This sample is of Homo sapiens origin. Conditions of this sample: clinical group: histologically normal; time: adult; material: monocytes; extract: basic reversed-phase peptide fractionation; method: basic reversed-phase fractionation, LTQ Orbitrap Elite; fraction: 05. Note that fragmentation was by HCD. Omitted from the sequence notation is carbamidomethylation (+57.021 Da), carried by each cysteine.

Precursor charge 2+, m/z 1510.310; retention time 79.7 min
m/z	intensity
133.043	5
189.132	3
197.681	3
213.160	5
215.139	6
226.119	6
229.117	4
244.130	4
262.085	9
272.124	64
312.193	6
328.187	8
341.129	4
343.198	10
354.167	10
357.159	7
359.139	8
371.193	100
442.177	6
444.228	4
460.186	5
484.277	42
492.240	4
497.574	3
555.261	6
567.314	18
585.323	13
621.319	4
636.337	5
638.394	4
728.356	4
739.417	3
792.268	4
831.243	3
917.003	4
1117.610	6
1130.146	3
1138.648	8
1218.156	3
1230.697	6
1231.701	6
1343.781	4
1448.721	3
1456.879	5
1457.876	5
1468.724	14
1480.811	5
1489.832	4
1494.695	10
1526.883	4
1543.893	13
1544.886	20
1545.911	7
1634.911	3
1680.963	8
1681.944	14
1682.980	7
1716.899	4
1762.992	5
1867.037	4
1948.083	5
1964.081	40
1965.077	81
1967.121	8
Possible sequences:
#1 (+43.01)-DLVLTCPTLPWHSLILRPQYEIQAI [very strong, 99%]
Modifications: carbamylation on the N-terminus | Elemental formula: C139H219N35O38S | Theoretical neutral mass: 3018.6001 Da | Explained intensity: 73% | Taxon: Homo sapiens
Annotation:
133.043	5	imm(C(cam))
189.132	3	?
197.681	3	?
213.160	5	internal LV
215.139	6	internal LT
226.119	6	internal PQ
229.117	4	?
244.130	4	a2
262.085	9	internal TC
272.124	64	b2
312.193	6	internal PTL
328.187	8	?
341.129	4	internal TCP-H2O
343.198	10	a3
354.167	10	?
357.159	7	?
359.139	8	internal TCP
371.193	100	b3
442.177	6	?
444.228	4	?
460.186	5	internal TCPT
484.277	42	b4
492.240	4	?
497.574	3	?
555.261	6	?
567.314	18	b5-H2O
585.323	13	b5
621.319	4	internal PWHSL
636.337	5	?
638.394	4	?
728.356	4	?
739.417	3	?
792.268	4	?
831.243	3	?
917.003	4	?
1117.610	6	y9
1130.146	3	?
1138.648	8	?
1218.156	3	y20(2+)
1230.697	6	y10
1231.701	6	y10+i
1343.781	4	y11
1448.721	3	?
1456.879	5	y12
1457.876	5	y12+i
1468.724	14	?
1480.811	5	?
1489.832	4	?
1494.695	10	?
1526.883	4	y13-NH3
1543.893	13	y13
1544.886	20	y13+i
1545.911	7	?
1634.911	3	?
1680.963	8	y14
1681.944	14	?
1682.980	7	?
1716.899	4	?
1762.992	5	?
1867.037	4	y15
1948.083	5	?
1964.081	40	y16
1965.077	81	y16+i
1967.121	8	?